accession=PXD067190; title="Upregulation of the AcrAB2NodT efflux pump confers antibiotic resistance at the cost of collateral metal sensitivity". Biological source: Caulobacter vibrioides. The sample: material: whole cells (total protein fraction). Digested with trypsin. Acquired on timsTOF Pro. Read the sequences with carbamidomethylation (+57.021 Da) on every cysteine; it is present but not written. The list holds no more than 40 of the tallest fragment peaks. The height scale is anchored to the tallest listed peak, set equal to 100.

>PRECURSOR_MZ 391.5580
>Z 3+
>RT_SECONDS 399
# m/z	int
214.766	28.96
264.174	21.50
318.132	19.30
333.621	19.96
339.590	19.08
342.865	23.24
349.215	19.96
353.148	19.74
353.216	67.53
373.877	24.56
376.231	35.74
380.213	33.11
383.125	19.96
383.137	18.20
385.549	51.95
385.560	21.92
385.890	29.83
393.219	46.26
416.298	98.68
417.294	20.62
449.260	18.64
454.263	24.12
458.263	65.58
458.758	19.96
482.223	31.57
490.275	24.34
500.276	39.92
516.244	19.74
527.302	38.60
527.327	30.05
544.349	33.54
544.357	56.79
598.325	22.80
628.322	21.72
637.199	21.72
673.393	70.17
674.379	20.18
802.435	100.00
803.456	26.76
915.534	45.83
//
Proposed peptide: EKLEEQIKR [confident]
Mods: none
Molecular formula: C50H89N15O17
Calculated monoisotopic mass: 1171.6561 Da
Mass error: -3.3 ppm
Explained intensity: 47%
Bonds covered: 5 of 8
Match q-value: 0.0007
Protein match: ATP synthase subunit b (atpF, Q9AB66)
Residues: 100-108
Taxon: Caulobacter vibrioides
Order not shown by the fragments: E1-K2, I7-R9
Peak identities: y3 at 416.30 | y4 at 544.36 | y5 at 673.39 | y6 at 802.44 | y7 at 915.53 | y7^2 at 458.26 | b4 at 500.28 | y4-NH3 at 527.33 | y7-H2O^2 at 449.26 | b3-H2O at 353.22 | prec-H2O^3 at 385.56 | prec-NH3^3 at 385.89